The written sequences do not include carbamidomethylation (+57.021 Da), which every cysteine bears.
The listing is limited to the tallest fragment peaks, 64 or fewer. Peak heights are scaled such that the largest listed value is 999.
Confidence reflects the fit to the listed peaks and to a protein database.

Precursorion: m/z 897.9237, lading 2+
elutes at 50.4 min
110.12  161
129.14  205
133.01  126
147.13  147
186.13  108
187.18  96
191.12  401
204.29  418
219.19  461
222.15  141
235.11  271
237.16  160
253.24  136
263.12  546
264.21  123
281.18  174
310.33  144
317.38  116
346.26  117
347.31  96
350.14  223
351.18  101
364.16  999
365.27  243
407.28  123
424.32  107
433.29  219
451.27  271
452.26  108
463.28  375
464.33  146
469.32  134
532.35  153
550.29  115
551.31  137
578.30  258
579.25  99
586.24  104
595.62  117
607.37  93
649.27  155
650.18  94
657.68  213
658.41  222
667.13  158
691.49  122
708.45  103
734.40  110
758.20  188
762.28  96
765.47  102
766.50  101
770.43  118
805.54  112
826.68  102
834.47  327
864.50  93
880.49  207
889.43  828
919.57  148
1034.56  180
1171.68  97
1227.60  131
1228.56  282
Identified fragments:
y1 +K	147.13
y2 +G	204.29
y3 +C	364.16
y4 +V	463.28
y5 +D	578.30
y6 +L	691.49
y7 +N	805.54
y11	1227.60
y14 2+ +STV	758.20
y15 2+ +H	826.68
b2 +(+42.01)-TH	281.18
b4 +ST	469.32
b7 +VGH	762.28
y1-H2O	129.14
y2-H2O	186.13
y3-H2O	346.26
b2-H2O	263.12
b3-H2O	350.14
b4-H2O	451.27
b5-H2O	550.29
b6-H2O	607.37
a2	253.24
a7	734.40
imm H	110.12
y3 isotope	365.27
b4-H2O isotope	452.26
y4 isotope	464.33
y5 isotope	579.25
Ranked matches:
1) (+42.01)-THSTVGHDLNLDVCGK: good, 90%
Molecular formula: C74H119N23O27S | Theoretical neutral mass: 1793.8366 Da | Precursor mass error: -2.1 ppm | Intensity explained: 47% | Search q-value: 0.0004 | Observed mass: 1793.833 Da | Stretches of unproven order: S3-T4, G6-H7, D8-L9

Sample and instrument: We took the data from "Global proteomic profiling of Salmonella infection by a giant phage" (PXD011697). Recorded for this sample: organism: Salmonella enterica serovar Typhimurium; material: cells; medium: M9CA medium with glucose. Proteolysis was carried out with trypsin. Measured on Orbitrap Fusion Lumos. Low-resolution MS/MS; allow 0.5 m/z on fragment masses.